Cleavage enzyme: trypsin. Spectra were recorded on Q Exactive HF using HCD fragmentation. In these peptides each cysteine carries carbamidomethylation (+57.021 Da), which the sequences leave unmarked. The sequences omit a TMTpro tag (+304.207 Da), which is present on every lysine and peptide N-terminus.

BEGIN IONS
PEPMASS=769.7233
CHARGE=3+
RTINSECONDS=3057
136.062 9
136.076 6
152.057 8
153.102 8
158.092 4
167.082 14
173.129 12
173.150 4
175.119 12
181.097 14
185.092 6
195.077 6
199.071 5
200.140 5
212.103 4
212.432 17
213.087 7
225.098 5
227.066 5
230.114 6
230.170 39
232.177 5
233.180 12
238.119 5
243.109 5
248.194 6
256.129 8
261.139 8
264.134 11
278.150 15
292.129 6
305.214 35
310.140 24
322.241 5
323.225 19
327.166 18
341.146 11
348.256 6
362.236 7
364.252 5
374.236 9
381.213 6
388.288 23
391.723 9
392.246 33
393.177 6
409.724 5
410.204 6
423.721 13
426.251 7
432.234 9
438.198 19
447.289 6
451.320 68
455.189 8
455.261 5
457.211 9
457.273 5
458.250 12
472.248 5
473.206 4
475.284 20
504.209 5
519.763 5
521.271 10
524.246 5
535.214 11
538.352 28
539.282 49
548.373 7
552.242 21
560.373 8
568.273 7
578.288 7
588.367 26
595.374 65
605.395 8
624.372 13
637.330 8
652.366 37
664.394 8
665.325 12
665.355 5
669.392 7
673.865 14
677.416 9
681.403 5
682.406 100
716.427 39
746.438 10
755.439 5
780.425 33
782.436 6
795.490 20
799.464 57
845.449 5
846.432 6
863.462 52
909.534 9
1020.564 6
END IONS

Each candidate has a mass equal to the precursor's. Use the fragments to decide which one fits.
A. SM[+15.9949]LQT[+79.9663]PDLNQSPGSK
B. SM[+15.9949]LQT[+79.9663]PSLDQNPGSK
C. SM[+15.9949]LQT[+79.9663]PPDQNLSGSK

Candidate C. Matched b and y fragment ions: 8 for A, 8 for B and 11 for C.

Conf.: almost certain
Fragment ions:
- y1, 451.320
- y2, 538.352
- y3, 595.374
- y4, 682.406
- y5, 795.490
- y6, 909.534
- y10^2+, 673.865
- b1, 392.246
- b2, 539.282
- b3, 652.366
- b4, 780.425
- y4-H2O, 664.394
- y7-NH3, 1020.564
- y10-NH3^2+, 665.355
- b2-CH4SO, 475.284
- b2-H2O, 521.271
- b3-CH4SO, 588.367
- b4-CH4SO, 716.427
- b5-H3PO4, 863.462
- a1, 364.252
- a3, 624.372
- int PPD, 310.140
- int PDQ, 341.146
- int PPDQ, 438.198
- int PDQN, 455.189
- int PPDQN, 552.242
- int PDQNL, 568.273
- int PPDQNL, 665.325
- tag ion, 305.214